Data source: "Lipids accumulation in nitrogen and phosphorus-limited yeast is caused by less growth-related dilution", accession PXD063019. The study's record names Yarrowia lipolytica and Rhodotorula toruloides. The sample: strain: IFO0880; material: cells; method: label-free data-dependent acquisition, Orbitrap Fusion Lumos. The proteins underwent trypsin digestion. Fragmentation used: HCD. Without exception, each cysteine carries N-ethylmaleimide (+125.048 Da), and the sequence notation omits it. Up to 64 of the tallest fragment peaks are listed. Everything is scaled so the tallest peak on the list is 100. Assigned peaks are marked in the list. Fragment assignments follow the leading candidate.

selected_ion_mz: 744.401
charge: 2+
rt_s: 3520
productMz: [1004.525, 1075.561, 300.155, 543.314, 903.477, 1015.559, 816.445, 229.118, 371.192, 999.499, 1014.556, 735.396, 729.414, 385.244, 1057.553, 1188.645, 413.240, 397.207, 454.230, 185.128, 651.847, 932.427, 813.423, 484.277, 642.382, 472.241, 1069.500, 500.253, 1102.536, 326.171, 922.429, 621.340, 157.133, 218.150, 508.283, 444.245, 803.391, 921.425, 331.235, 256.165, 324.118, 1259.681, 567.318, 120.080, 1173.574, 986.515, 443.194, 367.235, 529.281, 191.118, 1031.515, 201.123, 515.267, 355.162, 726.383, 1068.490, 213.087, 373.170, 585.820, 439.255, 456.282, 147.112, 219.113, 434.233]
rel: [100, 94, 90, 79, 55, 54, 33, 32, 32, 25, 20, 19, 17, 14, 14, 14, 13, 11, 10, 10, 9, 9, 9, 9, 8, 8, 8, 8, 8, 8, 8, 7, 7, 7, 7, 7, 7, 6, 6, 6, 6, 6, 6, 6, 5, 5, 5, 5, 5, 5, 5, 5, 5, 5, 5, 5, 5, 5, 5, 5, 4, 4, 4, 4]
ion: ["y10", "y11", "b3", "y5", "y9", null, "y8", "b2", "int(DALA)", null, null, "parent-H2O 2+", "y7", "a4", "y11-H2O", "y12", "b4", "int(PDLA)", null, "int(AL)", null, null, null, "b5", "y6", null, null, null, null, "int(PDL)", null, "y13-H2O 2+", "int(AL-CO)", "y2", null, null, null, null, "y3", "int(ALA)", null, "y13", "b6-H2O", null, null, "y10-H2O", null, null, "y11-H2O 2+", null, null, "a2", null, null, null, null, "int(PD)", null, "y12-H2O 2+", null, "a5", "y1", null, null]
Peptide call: LDALATSSSVPDLAK
Match probability: 99%
Modifications: none | Backbone bonds with an ion: 12 of 14 | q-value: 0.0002 | Measured neutral mass: 1486.787 Da | Order not shown by the fragments: L1-D2, P11-D12